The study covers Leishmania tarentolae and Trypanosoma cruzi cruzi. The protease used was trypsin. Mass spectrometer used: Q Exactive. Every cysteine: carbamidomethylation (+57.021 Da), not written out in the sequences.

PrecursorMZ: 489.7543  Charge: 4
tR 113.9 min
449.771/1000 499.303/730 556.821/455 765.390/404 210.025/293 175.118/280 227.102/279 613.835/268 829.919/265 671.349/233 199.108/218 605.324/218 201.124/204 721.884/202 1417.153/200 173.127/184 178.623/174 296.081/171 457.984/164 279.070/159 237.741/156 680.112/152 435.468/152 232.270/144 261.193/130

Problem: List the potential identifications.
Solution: ISPESTDNDVLRLFGHR [very high, 99%]

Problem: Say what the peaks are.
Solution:
y1: 175.118
y7^2+: 449.771
y8^2+: 499.303
y9^2+: 556.821
y10^2+: 613.835
y11^2+: 671.349
y12^2+: 721.884
y13^2+: 765.390
y14^2+: 829.919
b2: 201.124
y10-17^2+: 605.324
a2: 173.127
int(PE-28): 199.108
int(PE): 227.102

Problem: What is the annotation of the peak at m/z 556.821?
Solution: Identity of m/z 556.821: y9^2+ - the last 9 residues (DVLRLFGHR), charge 2+.

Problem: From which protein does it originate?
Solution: Putative mitochondrial RNA binding protein (C4B63_44g192, A0A2V2V6W5, Trypanosoma cruzi), residues 756 to 772 (shared; other genes: 2).

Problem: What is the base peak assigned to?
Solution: Peak at m/z 449.771, assigned y7^2+: the last 7 residues (LRLFGHR), charge 2+.

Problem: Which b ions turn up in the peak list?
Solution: b2.